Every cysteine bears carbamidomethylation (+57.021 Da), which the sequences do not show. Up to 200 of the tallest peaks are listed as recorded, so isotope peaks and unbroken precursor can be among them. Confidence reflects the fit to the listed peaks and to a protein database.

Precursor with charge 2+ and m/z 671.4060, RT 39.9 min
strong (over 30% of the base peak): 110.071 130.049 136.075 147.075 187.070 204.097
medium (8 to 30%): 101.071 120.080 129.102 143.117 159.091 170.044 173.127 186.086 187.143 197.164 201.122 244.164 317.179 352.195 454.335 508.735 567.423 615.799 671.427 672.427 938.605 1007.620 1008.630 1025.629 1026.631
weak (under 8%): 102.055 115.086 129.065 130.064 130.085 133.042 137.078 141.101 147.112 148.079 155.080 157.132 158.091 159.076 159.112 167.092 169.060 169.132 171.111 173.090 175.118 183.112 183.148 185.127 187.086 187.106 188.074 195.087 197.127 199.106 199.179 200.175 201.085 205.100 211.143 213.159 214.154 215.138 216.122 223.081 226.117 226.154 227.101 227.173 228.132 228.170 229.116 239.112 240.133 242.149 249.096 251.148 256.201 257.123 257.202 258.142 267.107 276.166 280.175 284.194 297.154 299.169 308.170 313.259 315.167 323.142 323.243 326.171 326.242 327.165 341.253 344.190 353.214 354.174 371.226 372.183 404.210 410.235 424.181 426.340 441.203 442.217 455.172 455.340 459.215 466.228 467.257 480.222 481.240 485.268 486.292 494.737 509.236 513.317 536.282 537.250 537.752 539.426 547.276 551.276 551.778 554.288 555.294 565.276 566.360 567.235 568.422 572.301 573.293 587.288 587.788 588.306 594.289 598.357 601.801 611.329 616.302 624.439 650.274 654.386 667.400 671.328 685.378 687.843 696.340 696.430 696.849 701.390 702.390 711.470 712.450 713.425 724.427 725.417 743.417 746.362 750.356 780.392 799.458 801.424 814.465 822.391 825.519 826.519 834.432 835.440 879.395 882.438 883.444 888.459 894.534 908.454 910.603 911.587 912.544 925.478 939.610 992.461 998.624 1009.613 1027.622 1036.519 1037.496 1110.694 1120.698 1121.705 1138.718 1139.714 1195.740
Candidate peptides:
* KVLILGSGGLSIGQ | 99%
Chemical formula: C60H108N16O18; Precursor neutral mass: 1340.797 Da; Termini: one end was not made by the enzyme
Annotation: y1+ 147.075, y2+ 204.097, y3+ 317.179, y4+ 404.210, b2+ 228.170, b3+ 341.253, b4+ 454.335, b5+ 567.423, b6+ 624.439, b7+ 711.470, b9+ 825.519, b10+ 938.605, b11+ 1025.629, b11++ 513.317, b12+ 1138.718, b13+ 1195.740, y1-H2O+ 129.065, y1-NH3+ 130.049, y2-H2O+ 186.086, y2-NH3+ 187.070, y3-H2O+ 299.169, b2-NH3+ 211.143, b3-H2O+ 323.243, b11-H2O+ 1007.620, b12-H2O+ 1120.698, a2+ 200.175, a3+ 313.259, a4+ 426.340, a5+ 539.426, a10+ 910.603, internal-GGL 228.132, internal-LGS-H2O 240.133, internal-LGS 258.142, internal-ILG 284.194, internal-LGSG 315.167, internal-VLI 326.242, internal-ILGS 371.226, imm(Q) 101.071, y1+ isotope 148.079, y2+ isotope 205.100, b4+ isotope 455.340, b5+ isotope 568.422, b9+ isotope 826.519, b10+ isotope 939.610, b11-H2O+ isotope 1008.630, b11+ isotope 1026.631, b12-H2O+ isotope 1121.705, b12+ isotope 1139.714

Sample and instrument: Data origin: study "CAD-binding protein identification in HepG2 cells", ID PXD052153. The analysed material came from Homo sapiens. Recorded for this sample: strain: HepG2; material: cell lysate; genotype: stable expression of FLAG-tagged CAD; treatment: pull-down with bait FLAG-CAD; extract: anti-FLAG M2 affinity purification, on-bead tryptic digest. Proteins were proteolysed with trypsin. Which instrument and fragmentation? Q Exactive and HCD.